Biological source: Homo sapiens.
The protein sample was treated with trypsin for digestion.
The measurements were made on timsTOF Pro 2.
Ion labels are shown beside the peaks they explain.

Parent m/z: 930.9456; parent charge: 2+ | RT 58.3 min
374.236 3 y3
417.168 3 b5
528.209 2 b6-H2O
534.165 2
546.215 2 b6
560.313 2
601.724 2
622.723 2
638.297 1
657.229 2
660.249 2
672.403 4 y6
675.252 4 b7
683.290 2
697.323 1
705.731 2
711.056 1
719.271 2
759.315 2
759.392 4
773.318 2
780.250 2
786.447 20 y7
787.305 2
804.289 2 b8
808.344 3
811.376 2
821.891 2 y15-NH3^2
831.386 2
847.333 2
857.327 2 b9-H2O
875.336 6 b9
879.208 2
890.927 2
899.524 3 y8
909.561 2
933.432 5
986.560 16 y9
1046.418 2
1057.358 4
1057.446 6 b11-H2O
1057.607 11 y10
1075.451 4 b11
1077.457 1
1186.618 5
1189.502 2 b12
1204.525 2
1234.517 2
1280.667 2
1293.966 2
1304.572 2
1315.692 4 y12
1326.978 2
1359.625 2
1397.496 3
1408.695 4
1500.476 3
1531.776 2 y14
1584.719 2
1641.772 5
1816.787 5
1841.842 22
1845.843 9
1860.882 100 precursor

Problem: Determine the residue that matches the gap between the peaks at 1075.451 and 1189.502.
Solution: The gap is 114.051, which matches asparagine (N), residue mass 114.043.

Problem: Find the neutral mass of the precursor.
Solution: The value is 1859.877 Da, the product of (m/z − 1.00728) and 2.

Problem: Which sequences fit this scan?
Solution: SGGQSEEEASINLNAINK
Assignment confidence: very strong